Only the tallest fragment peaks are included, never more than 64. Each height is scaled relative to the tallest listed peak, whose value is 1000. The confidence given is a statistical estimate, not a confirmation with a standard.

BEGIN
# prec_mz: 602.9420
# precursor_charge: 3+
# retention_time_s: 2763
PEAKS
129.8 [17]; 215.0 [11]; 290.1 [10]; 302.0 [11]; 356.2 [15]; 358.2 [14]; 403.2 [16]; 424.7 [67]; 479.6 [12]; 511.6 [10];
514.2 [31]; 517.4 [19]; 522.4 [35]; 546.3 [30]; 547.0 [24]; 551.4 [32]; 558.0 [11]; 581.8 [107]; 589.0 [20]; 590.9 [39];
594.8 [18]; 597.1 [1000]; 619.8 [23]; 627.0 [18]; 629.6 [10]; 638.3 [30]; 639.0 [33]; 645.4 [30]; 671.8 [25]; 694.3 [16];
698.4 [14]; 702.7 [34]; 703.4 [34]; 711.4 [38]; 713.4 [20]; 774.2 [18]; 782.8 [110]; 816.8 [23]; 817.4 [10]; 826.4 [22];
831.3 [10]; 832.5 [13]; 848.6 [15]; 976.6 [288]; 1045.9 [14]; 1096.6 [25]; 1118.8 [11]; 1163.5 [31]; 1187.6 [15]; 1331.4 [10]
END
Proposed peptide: EIC(cam)EIADKHC(cam)GGYVR
P(correct): 99%
Not ruled out: none in contention
Modifications: carbamidomethylation on C3 and carbamidomethylation on C10
Molecular formula: C75H119N23O25S2
Monoisotopic mass: 1805.8189 Da
Mass error: -8.1 ppm
Backbone bonds with an ion: 9 of 14
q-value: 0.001
Protein match: Sulfite reductase, dissimilatory-type, subunit beta (dsrB, A0A975GSN7)
Protein positions: 80-94
Taxon: Desulfonema magnum
Measured neutral mass: 1805.804 Da
Residues whose order the peaks leave open: E1-I2, C3-E4, G11-V14
Fragment annotation: 597.1 -> precursor-H2O^3, 976.6 -> y8, 782.8 -> y13^2, 581.8 -> y10^2, 424.7 -> y7^2, 711.4 -> y6, 522.4 -> y13^3, 551.4 -> y5, 514.2 -> b4-H2O, 546.3 -> y9^2, 638.3 -> y11^2, 645.4 -> b5, 1096.6 -> b9, 816.8 -> b14^2, 619.8 -> b10-H2O^2

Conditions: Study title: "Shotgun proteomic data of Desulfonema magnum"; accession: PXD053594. Sample from Desulfonema magnum str. Montpellier. The study asks how the sulfate-reducing Desulfobacteraceae family achieves its broad substrate range, using proteogenomics of six representative species grown on many substrates. This dataset holds shotgun proteomes of Desulfonema magnum cells grown with different single organic substrates (aliphatic acids and aromatic compounds), one run per substrate here. Enzyme used for proteolysis: trypsin. Data were collected on Bruker Daltonics amaZon series. Fragment tolerance: 0.5 m/z.